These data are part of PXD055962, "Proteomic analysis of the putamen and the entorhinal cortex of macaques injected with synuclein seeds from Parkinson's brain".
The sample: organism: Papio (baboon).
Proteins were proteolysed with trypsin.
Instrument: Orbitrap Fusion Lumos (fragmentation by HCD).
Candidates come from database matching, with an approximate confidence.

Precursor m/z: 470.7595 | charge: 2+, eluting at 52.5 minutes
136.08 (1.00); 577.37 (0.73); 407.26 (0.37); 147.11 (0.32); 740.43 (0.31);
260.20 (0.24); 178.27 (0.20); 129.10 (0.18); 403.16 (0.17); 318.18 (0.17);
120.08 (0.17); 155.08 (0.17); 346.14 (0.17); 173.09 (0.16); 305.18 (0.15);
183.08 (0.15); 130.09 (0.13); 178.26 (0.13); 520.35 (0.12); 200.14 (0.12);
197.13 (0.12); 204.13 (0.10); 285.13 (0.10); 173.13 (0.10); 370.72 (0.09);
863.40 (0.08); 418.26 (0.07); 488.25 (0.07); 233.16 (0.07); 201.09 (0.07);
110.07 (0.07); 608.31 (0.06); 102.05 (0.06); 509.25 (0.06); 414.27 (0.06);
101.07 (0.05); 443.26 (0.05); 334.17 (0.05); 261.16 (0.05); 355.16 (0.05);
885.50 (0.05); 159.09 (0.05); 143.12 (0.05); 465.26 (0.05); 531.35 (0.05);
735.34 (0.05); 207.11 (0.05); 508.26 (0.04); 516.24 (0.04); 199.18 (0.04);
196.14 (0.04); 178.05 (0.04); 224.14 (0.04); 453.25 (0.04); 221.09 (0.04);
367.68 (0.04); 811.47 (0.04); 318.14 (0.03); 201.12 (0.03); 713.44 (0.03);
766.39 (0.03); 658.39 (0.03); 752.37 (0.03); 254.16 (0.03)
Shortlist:
1. EAYGIFLK [0.99]
PTMs: none | Calculated mass: 939.5066 Da | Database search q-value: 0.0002 | Protein: Leucine-rich PPR motif-containing protein, mitochondrial (LRPPRC, A0A096N260) | Precursor neutral mass: 939.504 Da | Order taken from the database: none
Matched peaks:
102.05 → a1
120.08 → imm. F
129.10 → y1-H2O
130.09 → y1-NH3
136.08 → imm. Y
147.11 → y1
173.09 → a2
183.08 → b2-H2O
201.09 → b2
221.09 → int(YG)
233.16 → int(IF-CO)
260.20 → y2
261.16 → int(IF)
318.18 → int(GIF)
334.17 → int(YGI)
346.14 → b3-H2O
370.72 → y6^2
403.16 → b4-H2O
407.26 → y3
516.24 → b5-H2O
520.35 → y4
577.37 → y5
740.43 → y6
811.47 → y7
Probably co-isolated: QLFHPEQLITGK [z=3] - y2 204.13, y3 305.18, y4 418.26, y5 531.35, b6 752.37, y8 885.50